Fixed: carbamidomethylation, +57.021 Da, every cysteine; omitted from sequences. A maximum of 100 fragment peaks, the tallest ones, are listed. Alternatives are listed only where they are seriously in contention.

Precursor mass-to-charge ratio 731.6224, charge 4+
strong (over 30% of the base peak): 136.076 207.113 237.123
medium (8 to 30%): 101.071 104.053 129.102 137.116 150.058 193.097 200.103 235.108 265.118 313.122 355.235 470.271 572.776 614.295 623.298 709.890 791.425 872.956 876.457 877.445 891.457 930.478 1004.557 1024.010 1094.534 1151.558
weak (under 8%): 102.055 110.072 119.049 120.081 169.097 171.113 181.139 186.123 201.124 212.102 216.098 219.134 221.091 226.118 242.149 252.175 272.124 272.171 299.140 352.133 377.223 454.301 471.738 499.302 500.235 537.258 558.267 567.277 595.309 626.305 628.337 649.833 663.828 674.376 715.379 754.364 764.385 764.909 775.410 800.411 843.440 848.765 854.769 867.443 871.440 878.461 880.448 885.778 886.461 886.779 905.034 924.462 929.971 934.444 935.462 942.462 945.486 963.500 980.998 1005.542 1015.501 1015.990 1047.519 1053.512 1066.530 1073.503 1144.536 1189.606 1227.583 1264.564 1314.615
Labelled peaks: imm Q at 101.07 | imm E at 102.06 | imm F at 120.08 | imm Y at 136.08 | a2 at 207.11 | b2 at 235.11 | y2 at 272.17 | y4 at 499.30 | y5 at 628.34 | y11 2+ at 674.38 | y12 2+ at 709.89 | y6 at 775.41 | y13 2+ at 791.43 | y14 2+ at 872.96 | y7 at 876.46 | b8 at 877.45 | y15 2+ at 929.97 | y15 2+ M+1 at 930.48 | y8 at 1004.56 | b18-H2O 2+ at 1015.50 | b18-NH3 2+ at 1015.99 | y17 2+ at 1024.01 | b10-H2O at 1047.52 | b19-NH3 2+ at 1066.53
Peptide: AYQTGKDISTNYYASQKKTFEINPR [confident, 99%]
Molecular formula: C130H199N35O42 | Error: +3.2 ppm | Explained intensity: 37% | Protein match: Endoplasmin (HSP90B1, P14625) | Protein's organism: Homo sapiens | Measured neutral mass: 2922.460 Da

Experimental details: The sample is from Homo sapiens. Spectra were acquired by HCD fragmentation.